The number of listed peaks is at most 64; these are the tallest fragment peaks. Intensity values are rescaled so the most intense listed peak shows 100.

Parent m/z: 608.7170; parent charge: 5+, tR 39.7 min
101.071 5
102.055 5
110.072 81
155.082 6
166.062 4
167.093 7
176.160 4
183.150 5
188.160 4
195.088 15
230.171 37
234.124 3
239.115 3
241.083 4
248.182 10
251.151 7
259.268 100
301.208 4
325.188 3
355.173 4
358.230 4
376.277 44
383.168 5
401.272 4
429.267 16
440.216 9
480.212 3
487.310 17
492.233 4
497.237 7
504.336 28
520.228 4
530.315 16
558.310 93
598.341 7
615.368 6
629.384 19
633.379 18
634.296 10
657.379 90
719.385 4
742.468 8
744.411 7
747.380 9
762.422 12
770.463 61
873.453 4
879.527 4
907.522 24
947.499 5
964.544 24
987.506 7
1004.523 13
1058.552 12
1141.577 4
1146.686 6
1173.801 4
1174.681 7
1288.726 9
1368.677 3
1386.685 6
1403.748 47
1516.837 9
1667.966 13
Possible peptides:
#1 (tmt)-AGAEVIHGPLNDIHTSGHGGQEEQK(tmt) - 0.99
Molecular formula: C124[13C]8H209N37[15N]2O43; Mass error: -2.9 ppm; Share of listed intensity explained: 79%; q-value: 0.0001; Protein: Ribonuclease J1 (rnjA, Q45493); Order taken from the database: P9-L10, T15-G17, G20-Q21
Annotation:
101.07: Imm-Q
102.06: Imm-E
110.07: Imm-H
155.08: internal GP
167.09: internal HG-CO
195.09: internal HG
230.17: whole tag
239.12: internal HT
251.15: internal IH
301.21: b1
325.19: internal PLN
358.23: b2
376.28: y1
383.17: internal HTSG
401.27: a3
429.27: b3
440.22: internal PLND
487.31: y2-NH3
504.34: y2
530.32: a4
558.31: b4
615.37: y3-H2O
629.38: a5
633.38: y3
657.38: b5
742.47: a6
744.41: y4-H2O
762.42: y4
770.46: b6
873.45: y5-NH3
879.53: a7
907.52: b7
947.50: y6
964.54: b8
987.51: y7-NH3
1004.52: y7
1141.58: y8
1146.69: a10
1174.68: b10
1288.73: b11
1368.68: y11-H2O
1386.69: y11
1403.75: b12
1516.84: b13

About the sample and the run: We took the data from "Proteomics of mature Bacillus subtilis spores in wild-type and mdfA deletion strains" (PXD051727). The biological source of the sample is Bacillus subtilis PY79. The sample: strain: PY79; material: mature spores; extract: high pH reversed-phase peptide fraction; fraction: 4. Cleavage enzyme: trypsin. For these measurements the instrument was Orbitrap Fusion.